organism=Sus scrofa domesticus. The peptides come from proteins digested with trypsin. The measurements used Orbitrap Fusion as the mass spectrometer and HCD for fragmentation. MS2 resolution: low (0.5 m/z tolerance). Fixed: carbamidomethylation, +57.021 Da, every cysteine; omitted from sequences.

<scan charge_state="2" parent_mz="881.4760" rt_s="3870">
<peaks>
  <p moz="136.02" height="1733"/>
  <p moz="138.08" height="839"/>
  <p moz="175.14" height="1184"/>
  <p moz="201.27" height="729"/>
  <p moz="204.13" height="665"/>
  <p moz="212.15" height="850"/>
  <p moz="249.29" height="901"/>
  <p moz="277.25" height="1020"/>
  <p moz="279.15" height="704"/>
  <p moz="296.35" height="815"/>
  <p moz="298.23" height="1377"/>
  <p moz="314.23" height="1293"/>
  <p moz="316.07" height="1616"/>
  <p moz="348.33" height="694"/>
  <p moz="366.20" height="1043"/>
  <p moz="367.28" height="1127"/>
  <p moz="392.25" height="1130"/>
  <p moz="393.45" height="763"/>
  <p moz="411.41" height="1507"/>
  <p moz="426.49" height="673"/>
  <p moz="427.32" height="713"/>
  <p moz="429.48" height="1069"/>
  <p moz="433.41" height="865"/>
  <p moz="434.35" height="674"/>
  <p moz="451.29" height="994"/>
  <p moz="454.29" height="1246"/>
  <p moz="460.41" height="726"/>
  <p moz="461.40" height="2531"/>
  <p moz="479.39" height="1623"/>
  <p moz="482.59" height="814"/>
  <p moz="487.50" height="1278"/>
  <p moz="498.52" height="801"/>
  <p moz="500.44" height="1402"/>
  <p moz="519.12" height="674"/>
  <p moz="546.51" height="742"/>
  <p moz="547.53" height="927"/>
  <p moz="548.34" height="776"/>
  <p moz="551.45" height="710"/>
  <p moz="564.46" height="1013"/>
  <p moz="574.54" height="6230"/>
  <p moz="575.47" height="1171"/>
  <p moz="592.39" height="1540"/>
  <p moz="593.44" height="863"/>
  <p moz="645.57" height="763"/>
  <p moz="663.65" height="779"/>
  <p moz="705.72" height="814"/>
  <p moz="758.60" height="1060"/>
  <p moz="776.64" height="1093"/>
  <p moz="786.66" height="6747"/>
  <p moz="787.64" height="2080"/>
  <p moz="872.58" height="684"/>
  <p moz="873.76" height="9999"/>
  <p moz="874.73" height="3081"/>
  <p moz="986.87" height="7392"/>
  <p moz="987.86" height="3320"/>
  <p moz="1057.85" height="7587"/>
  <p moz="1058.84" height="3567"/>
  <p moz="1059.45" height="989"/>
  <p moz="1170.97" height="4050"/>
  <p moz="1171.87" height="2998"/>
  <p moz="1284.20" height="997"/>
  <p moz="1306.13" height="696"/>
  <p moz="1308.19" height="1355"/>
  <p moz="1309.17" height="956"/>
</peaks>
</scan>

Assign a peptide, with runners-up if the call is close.
IYDSLLALSPDLQASR
Confidence: 99%

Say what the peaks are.
y8 873.76
y10 1057.85
y9 986.87
y7 786.66
y5 574.54
y11 1170.97
y10+i 1058.84
y9+i 987.86
y8+i 874.73
y11+i 1171.87
y4 or b4-H2O 461.40
y7+i 787.64
b4 479.39
b5 592.39
y1 175.14
y5+i 575.47
b3 392.25
b7 776.64
b7-H2O 758.60
b2 277.25
a5 564.46
a4 451.29
a2 249.29
b6 705.72

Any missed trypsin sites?
Count: 0.

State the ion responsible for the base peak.
The peak at m/z 873.76 belongs to y8, i.e. the last 8 residues (SPDLQASR), charge 1+.

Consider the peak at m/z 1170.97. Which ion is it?
The identity of the m/z 1170.97 peak is y11: the last 11 residues (LALSPDLQASR), charge 1+.